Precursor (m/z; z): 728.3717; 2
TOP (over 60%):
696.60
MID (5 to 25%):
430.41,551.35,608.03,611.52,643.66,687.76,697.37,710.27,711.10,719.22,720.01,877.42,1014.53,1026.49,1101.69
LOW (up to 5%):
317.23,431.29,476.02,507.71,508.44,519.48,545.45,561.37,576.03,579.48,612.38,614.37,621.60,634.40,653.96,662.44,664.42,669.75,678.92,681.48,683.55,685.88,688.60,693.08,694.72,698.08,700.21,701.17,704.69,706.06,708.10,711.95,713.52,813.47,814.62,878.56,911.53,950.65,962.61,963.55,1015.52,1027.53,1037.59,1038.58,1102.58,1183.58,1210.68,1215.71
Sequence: AVALSHM[+15.9949]GQDLAAR (prob. 0.99)
Theoretical neutral mass: 1454.7300 Da
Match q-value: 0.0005
Order not fixed by the main ion series: M7-Q9, L11-R14
Matched peaks:
m/z 430.41: y4
m/z 431.29: y4 isotope
m/z 561.37: b6-18
m/z 579.48: b6
m/z 608.03: y11(2+)
m/z 643.66: y12(2+)
m/z 693.08: y13(2+)
m/z 713.52: y7-17
m/z 719.22: precursor-18(2+)
m/z 877.42: y8
m/z 878.56: y8 isotope
m/z 911.53: b9
m/z 1014.53: y9
m/z 1015.52: y9 isotope
m/z 1026.49: b10
m/z 1027.53: b10 isotope
m/z 1101.69: y10
m/z 1102.58: y10 isotope

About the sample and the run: Enzyme: trypsin. Instrument and fragmentation method: LTQ Orbitrap Velos, CID. Fragment tolerance: 0.5 m/z.